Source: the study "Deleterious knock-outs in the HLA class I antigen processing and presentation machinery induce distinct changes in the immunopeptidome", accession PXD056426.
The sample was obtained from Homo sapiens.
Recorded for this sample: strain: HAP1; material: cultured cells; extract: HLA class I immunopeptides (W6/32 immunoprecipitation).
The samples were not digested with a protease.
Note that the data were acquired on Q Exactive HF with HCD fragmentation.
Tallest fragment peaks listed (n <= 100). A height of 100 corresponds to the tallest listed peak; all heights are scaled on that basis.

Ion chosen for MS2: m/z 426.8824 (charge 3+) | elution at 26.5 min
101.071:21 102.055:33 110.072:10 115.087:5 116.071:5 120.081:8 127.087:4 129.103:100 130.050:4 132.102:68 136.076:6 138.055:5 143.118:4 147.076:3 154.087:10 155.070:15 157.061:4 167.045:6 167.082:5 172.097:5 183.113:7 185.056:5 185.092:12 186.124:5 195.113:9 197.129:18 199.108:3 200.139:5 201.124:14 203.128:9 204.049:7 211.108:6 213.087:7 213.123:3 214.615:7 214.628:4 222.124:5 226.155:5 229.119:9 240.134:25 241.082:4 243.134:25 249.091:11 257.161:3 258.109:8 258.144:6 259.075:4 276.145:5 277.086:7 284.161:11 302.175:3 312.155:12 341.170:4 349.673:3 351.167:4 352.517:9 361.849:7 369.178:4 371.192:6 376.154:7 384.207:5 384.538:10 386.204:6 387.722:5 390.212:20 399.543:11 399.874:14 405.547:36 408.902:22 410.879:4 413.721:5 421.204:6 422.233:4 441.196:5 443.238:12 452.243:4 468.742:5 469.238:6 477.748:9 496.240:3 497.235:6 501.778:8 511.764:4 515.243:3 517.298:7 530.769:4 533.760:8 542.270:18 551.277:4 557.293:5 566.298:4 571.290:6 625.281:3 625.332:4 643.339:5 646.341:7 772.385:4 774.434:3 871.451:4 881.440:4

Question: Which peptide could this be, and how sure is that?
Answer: M(+15.99)EVEKEKQEL
Est. probability: 0.99

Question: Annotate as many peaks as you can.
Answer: immonium Q 101.07; immonium E 102.06; y1 132.10; b2-CH4SO 213.09; y2-H2O 243.13; a2 249.09; b2-H2O 259.08; b2 277.09; b3-CH4SO 312.16; y3-H2O 371.19; b3 376.15; internal EKQ 386.20; y6++ 387.72; prec-CH4SO+++ 405.55; prec-NH3+++ 421.20; b4-CH4SO 441.20; y7-H2O++ 443.24; y7++ 452.24; y8++ 501.78; internal EKQE 515.24; y4 517.30; y9-H2O++ 557.29; y9++ 566.30; y5 646.34; y6 774.43

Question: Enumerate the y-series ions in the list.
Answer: y1, y4, y5, y6, y7, y8 and y9.

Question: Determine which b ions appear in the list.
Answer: b2 and b3.